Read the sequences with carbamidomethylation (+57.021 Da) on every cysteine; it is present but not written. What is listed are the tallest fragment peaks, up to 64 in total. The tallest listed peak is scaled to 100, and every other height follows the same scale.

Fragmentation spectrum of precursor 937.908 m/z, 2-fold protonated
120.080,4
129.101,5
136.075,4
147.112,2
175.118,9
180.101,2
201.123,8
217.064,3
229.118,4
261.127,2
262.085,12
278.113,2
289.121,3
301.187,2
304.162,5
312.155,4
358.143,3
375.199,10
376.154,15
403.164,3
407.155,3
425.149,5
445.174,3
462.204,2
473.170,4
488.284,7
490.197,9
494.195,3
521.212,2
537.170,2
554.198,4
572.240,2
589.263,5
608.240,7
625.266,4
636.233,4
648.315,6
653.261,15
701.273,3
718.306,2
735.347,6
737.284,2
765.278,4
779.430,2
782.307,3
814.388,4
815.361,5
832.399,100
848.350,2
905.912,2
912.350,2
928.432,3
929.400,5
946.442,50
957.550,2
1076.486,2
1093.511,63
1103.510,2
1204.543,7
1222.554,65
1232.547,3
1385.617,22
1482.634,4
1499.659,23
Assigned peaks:
y(1): 175.118
y(2): 304.162
y(3): 375.199
y(4): 488.284
y(5): 648.315
y(6): 735.347
y(7): 832.399
y(8): 946.442
y(9): 1093.511
y(10): 1222.554
y(11): 1385.617
y(12): 1499.659
b(2): 229.118
b(3): 376.154
b(4): 490.197
b(5): 653.261
b(6): 782.307
y(7)-H2O: 814.388
y(8)-H2O: 928.432
y(9)-NH3: 1076.486
y(10)-H2O: 1204.543
y(12)-NH3: 1482.634
b(3)-CH4SO: 312.155
b(3)-H2O: 358.143
b(4)-NH3: 473.170
b(5)-CH4SO: 589.263
b(5)-NH3: 636.233
b(6)-CH4SO: 718.306
b(6)-NH3: 765.278
b(7)-NH3: 912.350
a(2): 201.123
a(4): 462.204
a(5): 625.266
prec-CH4SO²⁺: 905.912
prec-NH3²⁺: 929.400
internal LM[Oxidation]: 261.127
internal M[Oxidation]N: 262.085
internal NY: 278.113
internal NYE: 407.155
internal M[Oxidation]NY: 425.149
imm(F): 120.080
imm(Y): 136.075
Ranked matches:
1. DLM[Oxidation]NYEFNPSCLAER - confident, 99%
Formula: C79H119N21O28S2
Bonds covered: 13 of 14
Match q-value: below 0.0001
Observed mass: 1873.801 Da
Residues the ladder does not order: D1-L2

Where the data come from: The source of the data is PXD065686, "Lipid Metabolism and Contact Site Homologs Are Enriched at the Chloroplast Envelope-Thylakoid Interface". The sample derives from Lathyrus oleraceus. The protein sample was treated with trypsin for digestion. MS used: Orbitrap Eclipse.